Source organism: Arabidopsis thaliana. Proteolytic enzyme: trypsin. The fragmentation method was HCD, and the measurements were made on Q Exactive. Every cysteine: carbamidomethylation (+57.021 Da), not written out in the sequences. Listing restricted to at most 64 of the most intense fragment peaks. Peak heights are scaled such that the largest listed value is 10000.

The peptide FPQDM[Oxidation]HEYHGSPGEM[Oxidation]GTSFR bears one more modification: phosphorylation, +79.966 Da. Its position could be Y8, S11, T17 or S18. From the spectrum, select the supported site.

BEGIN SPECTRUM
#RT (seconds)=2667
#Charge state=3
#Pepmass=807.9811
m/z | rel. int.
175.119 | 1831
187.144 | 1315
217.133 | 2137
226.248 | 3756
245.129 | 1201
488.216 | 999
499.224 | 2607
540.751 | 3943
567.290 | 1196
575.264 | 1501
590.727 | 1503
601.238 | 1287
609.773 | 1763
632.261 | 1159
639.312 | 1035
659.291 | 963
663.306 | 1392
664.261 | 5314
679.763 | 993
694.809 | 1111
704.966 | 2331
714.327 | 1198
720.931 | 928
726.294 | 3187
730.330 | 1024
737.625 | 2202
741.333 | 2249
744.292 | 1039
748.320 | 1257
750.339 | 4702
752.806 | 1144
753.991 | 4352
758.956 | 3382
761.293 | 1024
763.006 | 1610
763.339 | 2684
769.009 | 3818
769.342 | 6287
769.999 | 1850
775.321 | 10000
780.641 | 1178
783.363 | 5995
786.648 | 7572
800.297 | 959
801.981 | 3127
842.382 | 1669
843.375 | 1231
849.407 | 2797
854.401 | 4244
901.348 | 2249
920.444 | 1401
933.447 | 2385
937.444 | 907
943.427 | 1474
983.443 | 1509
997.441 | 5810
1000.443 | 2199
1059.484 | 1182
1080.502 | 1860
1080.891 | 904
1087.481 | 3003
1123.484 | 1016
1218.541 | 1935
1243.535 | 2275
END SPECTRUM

Checked against b(9)^2+ at 601.238 and y(12)^2+ at 679.763: S11 fits, no fit for Y8. The evidence from y(9)^2+ at 499.224, y(7) at 843.375 and y(9) at 997.441 fits S11 and not T17. Looking at y(9)^2+ at 499.224, y(7) at 843.375 and y(9) at 997.441, the match is with S11, not with S18. The site is S11, and the peptide is written FPQDM[Oxidation]HEYHGS[Phospho]PGEM[Oxidation]GTSFR.

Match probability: 0.99
Peak assignments: 175.119 is y(1); 217.133 is a(2); 245.129 is b(2); 488.216 is b(4); 499.224 is y(9)^2+; 567.290 is y(5); 601.238 is b(9)^2+; 664.261 is b(11)-H3PO4^2+; 679.763 is y(12)^2+; 714.327 is y(6); 758.956 is y(19)^3+; 761.293 is y(13)^2+; 775.321 is prec-H3PO4^3+; 786.648 is prec-CH4SO^3+; 801.981 is prec-H2O^3+; 843.375 is y(7); 901.348 is b(7); 933.447 is y(9)-CH4SO; 997.441 is y(9); 1080.891 is y(18)-NH3^2+; 1123.484 is y(11)-H3PO4